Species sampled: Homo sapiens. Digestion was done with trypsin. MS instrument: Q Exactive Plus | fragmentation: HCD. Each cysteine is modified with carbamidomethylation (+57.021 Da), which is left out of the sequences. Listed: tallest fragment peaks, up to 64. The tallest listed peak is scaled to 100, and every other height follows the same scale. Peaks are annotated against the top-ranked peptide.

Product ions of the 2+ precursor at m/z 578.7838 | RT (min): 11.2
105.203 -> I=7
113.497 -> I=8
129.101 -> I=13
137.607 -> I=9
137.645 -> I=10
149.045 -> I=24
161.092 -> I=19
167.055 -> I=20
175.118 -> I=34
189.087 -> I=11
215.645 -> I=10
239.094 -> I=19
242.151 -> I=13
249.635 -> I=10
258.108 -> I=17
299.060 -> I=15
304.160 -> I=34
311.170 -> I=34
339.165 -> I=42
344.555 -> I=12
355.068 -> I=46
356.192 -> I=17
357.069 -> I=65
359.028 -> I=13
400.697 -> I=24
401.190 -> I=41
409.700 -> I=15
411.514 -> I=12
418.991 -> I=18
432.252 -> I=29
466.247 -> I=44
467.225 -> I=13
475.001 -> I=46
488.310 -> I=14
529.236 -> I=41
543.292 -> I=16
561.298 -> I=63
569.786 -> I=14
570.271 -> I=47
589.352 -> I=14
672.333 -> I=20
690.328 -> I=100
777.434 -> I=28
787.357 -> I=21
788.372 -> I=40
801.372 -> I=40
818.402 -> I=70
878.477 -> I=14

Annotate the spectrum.
690.328 y5
818.402 y6
561.298 y4
570.271 p-NH3^2
466.247 y7^2
339.165 b3
401.190 y6-NH3^2
801.372 y6-NH3
304.160 y2
311.170 a3
175.118 y1
432.252 y3
400.697 y6-H2O^2
672.333 y5-H2O
356.192 int(NLQ)
258.108 int(QE)
543.292 y4-H2O
409.700 y6^2
569.786 p-H2O^2
467.225 b4
242.151 int(LQ)

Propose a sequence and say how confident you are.
(pyro)-QNLQEEKER - very high

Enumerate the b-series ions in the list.
b3 and b4.

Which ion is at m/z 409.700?
m/z 409.700: y6^2, the last 6 residues (QEEKER), charge 2+.

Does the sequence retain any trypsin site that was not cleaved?
Count: 1. Location: after K7.